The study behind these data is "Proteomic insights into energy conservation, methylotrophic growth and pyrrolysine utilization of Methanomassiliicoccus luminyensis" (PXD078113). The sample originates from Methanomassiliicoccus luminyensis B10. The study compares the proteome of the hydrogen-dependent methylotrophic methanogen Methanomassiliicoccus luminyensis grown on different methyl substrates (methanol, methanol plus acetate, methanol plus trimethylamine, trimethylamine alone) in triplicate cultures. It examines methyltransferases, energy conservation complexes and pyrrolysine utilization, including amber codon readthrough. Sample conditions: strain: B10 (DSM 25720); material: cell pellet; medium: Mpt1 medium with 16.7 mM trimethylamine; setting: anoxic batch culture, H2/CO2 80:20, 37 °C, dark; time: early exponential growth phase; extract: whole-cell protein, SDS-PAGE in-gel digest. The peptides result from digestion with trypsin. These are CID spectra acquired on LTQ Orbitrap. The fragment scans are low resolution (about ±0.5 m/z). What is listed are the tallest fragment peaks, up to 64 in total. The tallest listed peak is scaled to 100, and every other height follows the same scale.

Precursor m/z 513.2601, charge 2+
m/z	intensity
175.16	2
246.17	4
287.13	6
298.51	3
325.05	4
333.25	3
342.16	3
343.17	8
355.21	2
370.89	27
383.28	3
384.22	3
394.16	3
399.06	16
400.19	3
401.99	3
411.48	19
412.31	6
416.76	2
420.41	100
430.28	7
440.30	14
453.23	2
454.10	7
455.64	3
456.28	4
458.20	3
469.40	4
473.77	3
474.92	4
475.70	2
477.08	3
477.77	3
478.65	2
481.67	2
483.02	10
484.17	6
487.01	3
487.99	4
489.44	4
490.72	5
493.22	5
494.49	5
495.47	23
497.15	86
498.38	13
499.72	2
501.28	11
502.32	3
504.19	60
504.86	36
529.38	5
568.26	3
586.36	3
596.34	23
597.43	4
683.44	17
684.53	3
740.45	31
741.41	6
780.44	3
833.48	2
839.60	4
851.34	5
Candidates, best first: {"ADVGSVGGHAR": 0.99}
Modifications: none | Precursor error: +0.6 ppm | Backbone bonds with an ion: 9 of 10 | Protein match: Fructose-1,6-bisphosphate aldolase/phosphatase (fbp, R9TA35) | Protein positions: 12-22
Explained peaks:
175.16 → y1
246.17 → y2
383.28 → y3
440.30 → y4
497.15 → y5
596.34 → y6
683.44 → y7
740.45 → y8
370.89 → y8(2+)
420.41 → y9(2+)
343.17 → b4
430.28 → b5
529.38 → b6
586.36 → b7
780.44 → b9
851.34 → b10
411.48 → y9-H2O(2+)
568.26 → b7-H2O
833.48 → b10-H2O
501.28 → a6
504.19 → prec-H2O(2+)
597.43 → y6 13C
684.53 → y7 13C
741.41 → y8 13C